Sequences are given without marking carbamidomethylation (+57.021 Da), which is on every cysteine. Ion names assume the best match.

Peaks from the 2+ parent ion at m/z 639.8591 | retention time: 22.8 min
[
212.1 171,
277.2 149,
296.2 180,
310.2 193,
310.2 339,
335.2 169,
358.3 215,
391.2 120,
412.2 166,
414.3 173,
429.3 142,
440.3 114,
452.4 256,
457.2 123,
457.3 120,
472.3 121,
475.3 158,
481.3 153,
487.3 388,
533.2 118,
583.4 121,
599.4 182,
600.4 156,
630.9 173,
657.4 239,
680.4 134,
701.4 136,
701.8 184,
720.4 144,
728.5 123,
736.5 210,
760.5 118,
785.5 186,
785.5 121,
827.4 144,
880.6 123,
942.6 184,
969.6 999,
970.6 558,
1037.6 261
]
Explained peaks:
mz,ion
310.2,y3 +YGA
680.4,y7
827.4,y8 +F
1037.6,y10 +PL
452.4,b4
599.4,b5 +F
728.5,b6 +E
785.5,b7 +G
969.6,b9 +LA
880.6,b8-H2O
630.9,parent-H2O^2
970.6,b9 iso1
Candidate: KLPLFEGLAYGA
Conf.: 99%
Theoretical neutral mass: 1277.7020 Da
Mass error: +1.3 ppm
Intensity explained: 43%
Protein match: Altered inheritance of mitochondria protein 6 (AIM6, Q07716)
Protein positions: 126-137
Organism: Saccharomyces cerevisiae
Neutral mass: 1277.704 Da
Peptide ends: one end was not made by the enzyme

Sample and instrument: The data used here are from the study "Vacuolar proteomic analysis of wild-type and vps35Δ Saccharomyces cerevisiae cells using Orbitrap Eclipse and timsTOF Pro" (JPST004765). Sample: Saccharomyces cerevisiae. Experimental condition: strain: BY4741; material: isolated vacuoles; genotype: wild type; time: stationary phase. Digestion of the proteins employed trypsin. Fragment m/z values are accurate only to about 0.5.